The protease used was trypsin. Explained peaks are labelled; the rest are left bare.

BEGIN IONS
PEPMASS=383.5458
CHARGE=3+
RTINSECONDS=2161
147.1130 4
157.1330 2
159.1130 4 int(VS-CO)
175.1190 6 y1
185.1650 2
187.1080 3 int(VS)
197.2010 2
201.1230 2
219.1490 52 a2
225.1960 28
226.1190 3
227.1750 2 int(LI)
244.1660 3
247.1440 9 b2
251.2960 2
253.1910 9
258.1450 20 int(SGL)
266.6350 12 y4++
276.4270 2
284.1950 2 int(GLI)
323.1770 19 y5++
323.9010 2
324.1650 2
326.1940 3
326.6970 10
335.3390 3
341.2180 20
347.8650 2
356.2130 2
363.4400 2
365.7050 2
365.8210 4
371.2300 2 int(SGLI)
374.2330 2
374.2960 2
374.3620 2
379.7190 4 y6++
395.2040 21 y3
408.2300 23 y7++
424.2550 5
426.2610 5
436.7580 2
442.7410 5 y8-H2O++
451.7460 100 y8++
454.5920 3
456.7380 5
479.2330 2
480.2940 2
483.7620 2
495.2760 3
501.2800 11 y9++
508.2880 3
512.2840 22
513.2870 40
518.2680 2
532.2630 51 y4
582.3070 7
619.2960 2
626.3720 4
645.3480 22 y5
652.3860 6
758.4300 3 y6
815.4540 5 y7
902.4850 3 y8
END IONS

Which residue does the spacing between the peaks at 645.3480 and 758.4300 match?
Subtraction gives 113.0820, which matches the residue mass of leucine or isoleucine (L/I) (113.0841).

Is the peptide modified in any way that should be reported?
No, there is none to report.

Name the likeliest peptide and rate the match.
FVSGLIHYGR
Confidence: near certain